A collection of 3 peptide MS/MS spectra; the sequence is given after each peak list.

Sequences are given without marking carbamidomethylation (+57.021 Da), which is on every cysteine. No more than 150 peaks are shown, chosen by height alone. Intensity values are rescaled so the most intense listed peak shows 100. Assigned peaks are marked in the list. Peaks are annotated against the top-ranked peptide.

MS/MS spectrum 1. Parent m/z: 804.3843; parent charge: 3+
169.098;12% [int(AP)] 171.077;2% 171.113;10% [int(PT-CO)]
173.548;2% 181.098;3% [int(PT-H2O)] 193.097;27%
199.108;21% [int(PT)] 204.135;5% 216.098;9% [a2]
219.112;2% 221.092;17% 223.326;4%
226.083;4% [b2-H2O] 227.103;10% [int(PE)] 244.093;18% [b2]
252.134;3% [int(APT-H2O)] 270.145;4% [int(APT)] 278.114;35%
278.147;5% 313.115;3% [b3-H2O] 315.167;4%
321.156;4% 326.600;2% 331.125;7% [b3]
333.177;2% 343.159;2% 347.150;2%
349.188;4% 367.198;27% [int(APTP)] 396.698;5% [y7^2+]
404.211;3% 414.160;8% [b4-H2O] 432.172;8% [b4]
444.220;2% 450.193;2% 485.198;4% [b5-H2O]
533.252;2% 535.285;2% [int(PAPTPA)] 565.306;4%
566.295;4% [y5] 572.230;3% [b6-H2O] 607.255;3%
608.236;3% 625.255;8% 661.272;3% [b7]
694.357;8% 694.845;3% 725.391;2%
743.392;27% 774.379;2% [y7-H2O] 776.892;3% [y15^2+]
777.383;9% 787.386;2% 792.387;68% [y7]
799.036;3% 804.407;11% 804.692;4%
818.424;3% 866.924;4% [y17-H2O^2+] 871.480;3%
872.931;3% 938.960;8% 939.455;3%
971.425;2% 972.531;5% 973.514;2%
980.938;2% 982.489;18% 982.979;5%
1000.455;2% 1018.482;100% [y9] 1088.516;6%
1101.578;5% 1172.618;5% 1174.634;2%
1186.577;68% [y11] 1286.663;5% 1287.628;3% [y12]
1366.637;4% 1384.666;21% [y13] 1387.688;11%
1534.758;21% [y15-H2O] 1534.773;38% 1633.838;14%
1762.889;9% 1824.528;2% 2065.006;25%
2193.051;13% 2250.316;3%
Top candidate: NESTASAPTPAPTPAPEPENTGFK (0.90)
Modified residues: none | Molecular formula: C104H159N27O39 | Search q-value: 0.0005

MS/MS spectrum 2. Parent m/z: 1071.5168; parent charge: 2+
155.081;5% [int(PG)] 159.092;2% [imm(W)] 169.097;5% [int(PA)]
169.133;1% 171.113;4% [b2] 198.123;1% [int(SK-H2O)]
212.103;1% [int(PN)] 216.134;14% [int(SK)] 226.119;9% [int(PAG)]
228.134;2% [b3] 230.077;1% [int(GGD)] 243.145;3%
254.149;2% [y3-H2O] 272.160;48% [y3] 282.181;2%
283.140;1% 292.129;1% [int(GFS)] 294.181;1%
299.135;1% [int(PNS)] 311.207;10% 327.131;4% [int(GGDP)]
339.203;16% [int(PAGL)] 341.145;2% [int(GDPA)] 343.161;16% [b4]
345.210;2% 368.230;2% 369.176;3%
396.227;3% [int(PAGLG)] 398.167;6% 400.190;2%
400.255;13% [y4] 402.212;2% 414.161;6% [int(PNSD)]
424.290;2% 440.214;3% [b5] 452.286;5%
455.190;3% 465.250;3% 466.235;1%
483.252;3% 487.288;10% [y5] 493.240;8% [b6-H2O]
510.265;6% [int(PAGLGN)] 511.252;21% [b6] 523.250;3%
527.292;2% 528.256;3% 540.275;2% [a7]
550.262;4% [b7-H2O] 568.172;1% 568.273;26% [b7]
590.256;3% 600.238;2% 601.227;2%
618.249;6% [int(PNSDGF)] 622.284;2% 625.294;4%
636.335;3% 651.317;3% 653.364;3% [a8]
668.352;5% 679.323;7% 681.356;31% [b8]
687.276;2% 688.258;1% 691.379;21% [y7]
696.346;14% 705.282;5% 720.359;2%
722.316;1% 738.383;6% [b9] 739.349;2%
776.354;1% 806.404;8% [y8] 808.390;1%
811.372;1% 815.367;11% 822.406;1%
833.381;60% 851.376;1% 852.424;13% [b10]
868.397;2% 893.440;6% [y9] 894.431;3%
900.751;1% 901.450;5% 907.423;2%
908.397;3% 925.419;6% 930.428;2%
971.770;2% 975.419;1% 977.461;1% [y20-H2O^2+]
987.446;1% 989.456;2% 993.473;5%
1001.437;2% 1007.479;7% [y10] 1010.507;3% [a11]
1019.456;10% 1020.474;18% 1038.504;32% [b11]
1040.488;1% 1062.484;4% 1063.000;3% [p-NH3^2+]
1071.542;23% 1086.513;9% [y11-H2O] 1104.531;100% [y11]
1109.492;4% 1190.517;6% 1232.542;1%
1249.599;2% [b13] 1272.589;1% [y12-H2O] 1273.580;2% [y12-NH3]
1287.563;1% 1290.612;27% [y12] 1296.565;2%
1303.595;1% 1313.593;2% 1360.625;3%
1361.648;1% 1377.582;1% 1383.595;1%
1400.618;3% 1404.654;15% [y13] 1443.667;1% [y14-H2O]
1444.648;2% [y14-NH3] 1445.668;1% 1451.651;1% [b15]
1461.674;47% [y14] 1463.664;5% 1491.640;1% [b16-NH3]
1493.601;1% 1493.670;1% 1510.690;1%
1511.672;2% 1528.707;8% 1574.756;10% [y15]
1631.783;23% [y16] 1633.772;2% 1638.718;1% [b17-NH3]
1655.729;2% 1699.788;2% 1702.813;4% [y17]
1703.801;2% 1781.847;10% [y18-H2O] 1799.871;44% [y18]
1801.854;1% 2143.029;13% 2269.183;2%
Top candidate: IGGDPAGLGNWPNSDGFSKPGV (0.99)
Modified residues: none | Molecular formula: C95H140N26O31 | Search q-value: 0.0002

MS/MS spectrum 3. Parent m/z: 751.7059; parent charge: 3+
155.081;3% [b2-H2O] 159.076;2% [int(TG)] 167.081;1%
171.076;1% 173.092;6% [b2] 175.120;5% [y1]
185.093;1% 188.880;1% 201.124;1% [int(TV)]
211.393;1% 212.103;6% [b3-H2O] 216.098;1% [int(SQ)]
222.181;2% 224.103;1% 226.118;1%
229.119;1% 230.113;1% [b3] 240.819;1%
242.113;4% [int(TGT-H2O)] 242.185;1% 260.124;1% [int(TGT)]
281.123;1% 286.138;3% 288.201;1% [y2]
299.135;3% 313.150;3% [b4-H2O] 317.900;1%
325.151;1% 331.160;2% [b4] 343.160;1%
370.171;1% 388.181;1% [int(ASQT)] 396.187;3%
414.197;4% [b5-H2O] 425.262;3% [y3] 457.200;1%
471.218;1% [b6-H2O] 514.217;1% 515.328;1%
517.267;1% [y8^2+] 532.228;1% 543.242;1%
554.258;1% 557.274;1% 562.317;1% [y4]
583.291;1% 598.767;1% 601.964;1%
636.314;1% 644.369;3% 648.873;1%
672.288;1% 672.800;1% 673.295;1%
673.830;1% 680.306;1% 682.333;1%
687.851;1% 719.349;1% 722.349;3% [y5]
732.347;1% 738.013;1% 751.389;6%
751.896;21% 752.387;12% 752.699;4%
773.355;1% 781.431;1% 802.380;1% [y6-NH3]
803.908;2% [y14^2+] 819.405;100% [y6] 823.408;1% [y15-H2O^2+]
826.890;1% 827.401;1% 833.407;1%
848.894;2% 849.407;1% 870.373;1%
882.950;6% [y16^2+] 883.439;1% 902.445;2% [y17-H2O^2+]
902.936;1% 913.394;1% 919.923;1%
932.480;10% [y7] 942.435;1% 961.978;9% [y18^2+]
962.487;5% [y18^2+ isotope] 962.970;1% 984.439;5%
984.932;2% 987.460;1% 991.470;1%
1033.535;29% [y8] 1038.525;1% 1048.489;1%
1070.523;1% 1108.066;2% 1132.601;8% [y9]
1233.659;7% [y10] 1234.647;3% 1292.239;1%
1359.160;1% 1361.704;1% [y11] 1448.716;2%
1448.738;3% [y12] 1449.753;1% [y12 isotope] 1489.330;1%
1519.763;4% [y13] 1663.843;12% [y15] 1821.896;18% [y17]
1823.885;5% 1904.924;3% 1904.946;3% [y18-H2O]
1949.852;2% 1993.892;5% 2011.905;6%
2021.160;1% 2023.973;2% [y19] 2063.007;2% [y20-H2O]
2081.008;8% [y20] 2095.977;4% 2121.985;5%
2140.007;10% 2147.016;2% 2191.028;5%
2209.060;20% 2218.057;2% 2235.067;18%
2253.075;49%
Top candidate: ATGTTGTGSASQTVTIPCHHIR (0.99)
Modified residues: only the fixed ones | Molecular formula: C92H153N31O33S | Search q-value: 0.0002

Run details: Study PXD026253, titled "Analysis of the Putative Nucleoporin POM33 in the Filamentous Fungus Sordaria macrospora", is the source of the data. Sample: Sordaria macrospora. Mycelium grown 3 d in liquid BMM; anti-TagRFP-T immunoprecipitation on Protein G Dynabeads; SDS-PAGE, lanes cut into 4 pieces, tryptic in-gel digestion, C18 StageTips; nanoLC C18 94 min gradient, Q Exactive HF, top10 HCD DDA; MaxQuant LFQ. The proteins were cleaved with trypsin. Instrument = Q Exactive HF. Multiply charged fragments may be listed at their singly charged m/z, since the data were charge-deconvoluted.